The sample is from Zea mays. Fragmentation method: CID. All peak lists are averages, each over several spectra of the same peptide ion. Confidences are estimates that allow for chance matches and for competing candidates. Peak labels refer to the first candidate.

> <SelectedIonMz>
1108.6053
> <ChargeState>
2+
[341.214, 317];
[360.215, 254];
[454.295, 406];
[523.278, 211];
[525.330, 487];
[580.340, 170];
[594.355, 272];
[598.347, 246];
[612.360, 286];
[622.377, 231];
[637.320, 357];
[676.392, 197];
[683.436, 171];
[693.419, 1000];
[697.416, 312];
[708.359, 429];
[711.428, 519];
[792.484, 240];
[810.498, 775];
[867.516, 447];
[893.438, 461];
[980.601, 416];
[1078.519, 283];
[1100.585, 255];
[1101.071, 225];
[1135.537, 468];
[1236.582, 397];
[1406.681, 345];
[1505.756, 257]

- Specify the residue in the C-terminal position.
  Lysine, i.e. K.

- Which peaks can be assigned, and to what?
  360.22 y4, 523.28 y5, 637.32 y6, 708.36 y7, 893.44 y9, 1078.52 y11, 1135.54 y12, 1236.58 y13, 1406.68 y15, 1505.76 y16, 341.21 b3, 454.30 b4, 525.33 b5, 612.36 b6, 711.43 b7, 810.50 b8, 867.52 b9, 980.60 b10, 594.36 b6-H2O, 693.42 b7-H2O, 792.48 b8-H2O, 683.44 a7

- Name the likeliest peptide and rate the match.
  IINIASVVGLTGNAGQANYAAAK (confidence 0.99)

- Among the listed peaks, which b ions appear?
  b3, b4, b5, b6, b7, b8, b9 and b10.

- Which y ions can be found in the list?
  y4, y5, y6, y7, y9, y11, y12, y13, y15 and y16.

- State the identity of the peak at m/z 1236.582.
  m/z 1236.582 is assigned as y13, that is, the last 13 residues (TGNAGQANYAAAK), charge 1+.

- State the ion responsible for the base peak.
  The ion at m/z 693.419 is b7-H2O, corresponding to the first 7 residues (IINIASV), charge 1+ after loss of water.